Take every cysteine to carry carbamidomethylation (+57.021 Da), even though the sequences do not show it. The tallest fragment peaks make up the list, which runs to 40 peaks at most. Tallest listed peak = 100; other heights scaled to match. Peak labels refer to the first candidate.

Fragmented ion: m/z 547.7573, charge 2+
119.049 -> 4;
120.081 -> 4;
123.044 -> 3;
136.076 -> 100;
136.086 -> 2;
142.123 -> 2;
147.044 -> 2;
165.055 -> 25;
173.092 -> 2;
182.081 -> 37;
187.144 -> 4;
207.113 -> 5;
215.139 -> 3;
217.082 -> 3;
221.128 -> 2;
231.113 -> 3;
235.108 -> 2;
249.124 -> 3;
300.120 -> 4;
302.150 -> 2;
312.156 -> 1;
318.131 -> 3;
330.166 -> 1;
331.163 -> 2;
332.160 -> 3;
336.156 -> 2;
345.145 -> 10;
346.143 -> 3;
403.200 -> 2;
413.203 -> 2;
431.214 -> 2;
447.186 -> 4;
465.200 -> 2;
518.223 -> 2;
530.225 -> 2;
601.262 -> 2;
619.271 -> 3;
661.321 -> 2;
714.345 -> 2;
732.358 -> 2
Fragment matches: 182.081 y1, 345.145 y2, 215.139 b2, 330.166 b3, 431.214 b4, 312.156 b3-H2O, 413.203 b4-H2O, 661.321 b6-H2O, 732.358 b7-H2O, 187.144 a2, 173.092 int TA, 207.113 int AY-CO, 217.082 int TD, 221.128 int TF-CO, 231.113 int TF-H2O, 235.108 int AY, 249.124 int TF, 300.120 int TDT-H2O, 318.131 int TDT, 336.156 int TAY, 465.200 int TDTF, 120.081 imm. F, 136.076 imm. Y
Peptide: LTDTFTAYY
Posterior probability: 99%
Other possibilities: none in contention
Elemental formula: C52H71N9O17; Calculated monoisotopic mass: 1093.4968 Da; Bond coverage: 5 of 8; From protein: Tubulin polyglutamylase complex subunit 2 (TPGS2, Q68CL5); Order not shown by the fragments: L1-T2, F5-A7

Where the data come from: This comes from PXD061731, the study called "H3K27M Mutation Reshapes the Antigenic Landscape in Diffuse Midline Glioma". The sample was sourced from Homo sapiens. The sample: strain: BT245; material: cells; genotype: H3K27M knockout (mutant H3F3A allele disrupted); health: diffuse midline glioma, H3K27-altered; treatment: untreated; medium: tumour stem medium; extract: HLA class I immunoprecipitation (W6/32). Protease treatment was omitted before the peptides were measured. Instrument = Orbitrap Exploris 480; fragmentation = HCD.